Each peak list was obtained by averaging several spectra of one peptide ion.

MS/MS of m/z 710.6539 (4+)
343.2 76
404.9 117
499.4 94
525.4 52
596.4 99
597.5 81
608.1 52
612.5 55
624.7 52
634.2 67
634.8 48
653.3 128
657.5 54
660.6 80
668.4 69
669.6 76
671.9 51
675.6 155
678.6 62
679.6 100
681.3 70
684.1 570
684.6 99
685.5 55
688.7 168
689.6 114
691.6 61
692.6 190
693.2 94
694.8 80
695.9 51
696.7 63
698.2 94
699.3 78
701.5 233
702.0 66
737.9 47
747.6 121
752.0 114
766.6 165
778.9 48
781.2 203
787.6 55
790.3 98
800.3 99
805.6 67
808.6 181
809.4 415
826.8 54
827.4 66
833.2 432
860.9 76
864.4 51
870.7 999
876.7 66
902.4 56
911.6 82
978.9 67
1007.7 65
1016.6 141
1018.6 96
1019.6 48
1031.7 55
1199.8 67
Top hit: VIIAGAGGAAHLPGM(ox)VAAM(ox)TPLPVIGVPVK
Probability: 90%
Mods: oxidation on M15 and oxidation on M19; Elemental formula: C129H219N33O34S2; Intensity explained: 35%; From protein: Phosphoribosylaminoimidazole carboxylase (ade6, P15567)
Fragment annotation: y28-H2O+++ at 870.7, y26-H2O+++ at 809.4, y8 at 808.6, b22++ at 1016.6, y8++ at 404.9, b17++ at 752.0, y10 at 1018.6, y5 at 499.4, b20++ at 911.6, y3 at 343.2, b19++ at 860.9, b26++ at 1199.8, b18++ at 787.6, b12 at 1031.7, y6 at 612.5, b6 at 525.4, y10 iso1 at 1019.6

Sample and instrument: Species of origin: Schizosaccharomyces pombe. Ions fragmented via CID. Low-resolution MS/MS; allow 0.5 m/z on fragment masses.